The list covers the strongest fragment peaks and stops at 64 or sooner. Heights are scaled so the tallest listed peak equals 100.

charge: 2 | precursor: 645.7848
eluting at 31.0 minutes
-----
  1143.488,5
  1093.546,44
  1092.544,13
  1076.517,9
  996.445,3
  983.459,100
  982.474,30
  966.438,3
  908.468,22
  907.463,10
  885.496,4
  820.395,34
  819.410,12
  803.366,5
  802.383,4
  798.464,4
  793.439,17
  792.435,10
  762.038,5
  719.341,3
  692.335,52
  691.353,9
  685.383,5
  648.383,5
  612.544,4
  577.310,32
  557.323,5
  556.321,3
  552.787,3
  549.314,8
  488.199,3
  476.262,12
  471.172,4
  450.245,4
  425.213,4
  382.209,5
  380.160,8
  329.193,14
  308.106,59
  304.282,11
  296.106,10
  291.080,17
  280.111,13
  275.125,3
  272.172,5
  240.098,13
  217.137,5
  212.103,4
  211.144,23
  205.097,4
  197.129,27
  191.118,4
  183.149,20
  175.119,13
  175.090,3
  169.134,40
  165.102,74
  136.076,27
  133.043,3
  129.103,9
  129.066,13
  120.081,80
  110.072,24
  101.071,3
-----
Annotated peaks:
  175.12 y1
  272.17 y2
  329.19 y3
  476.26 y4
  577.31 y5
  692.34 y6
  820.40 y7
  983.46 y8
  1143.49 y9
  308.11 b2
  471.17 b3
  802.38 y7-H2O
  803.37 y7-NH3
  966.44 y8-NH3
  280.11 a2
  205.10 internal FG
  101.07 imm. Q
  120.08 imm. F
  133.04 imm. C(cam)
  136.08 imm. Y
Top hit: FC(+57.02)YQN(+0.98)TFGPR
Confidence: 0.98
Other contenders: none found
Molecular formula: C58H79N15O17S; Error: +4.0 ppm; Matched intensity: 46%; Cleavages seen: 9 of 9; Source protein: Zinc finger protein with KRAB and SCAN domains 1 (ZKSCAN1, P17029); Species: Homo sapiens; Neutral mass: 1289.555 Da

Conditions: Taxon: Homo sapiens. Sample conditions: strain: U2OS; material: cells; extract: SUMO-modified peptides enriched; method: Q Exactive HF, fractionated; fraction: fraction 5. The proteins underwent trypsin digestion. The experiment used HCD for fragmentation.